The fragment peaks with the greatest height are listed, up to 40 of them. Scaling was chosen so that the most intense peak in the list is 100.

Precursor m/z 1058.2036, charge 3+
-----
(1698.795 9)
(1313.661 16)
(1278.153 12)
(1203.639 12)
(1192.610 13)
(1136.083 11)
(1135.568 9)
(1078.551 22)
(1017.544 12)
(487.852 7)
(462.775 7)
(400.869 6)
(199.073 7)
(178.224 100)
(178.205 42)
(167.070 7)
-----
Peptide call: SSVC(+57.02)LATALNPIEQDQK(+114.04)WQSITENVVK
ID confidence: uncertain, 55%
Other possibilities: none found
Precursor neutral mass: 3171.589 Da
Peak annotations:
1078.551 → y17²⁺
1313.661 → y22²⁺
1278.153 → y21²⁺
1017.544 → y9
1203.639 → y10
1135.568 → y18²⁺

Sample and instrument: The sample comes from Homo sapiens. Recorded for this sample: strain: HEK293T; material: cells; genotype: mysterin RZ finger mutant (H4509A) overexpression; extract: K-ε-GG ubiquitin remnant peptide enrichment. The proteins were cleaved with trypsin. Tandem mass spectra were obtained on Orbitrap Fusion Lumos by means of HCD fragmentation.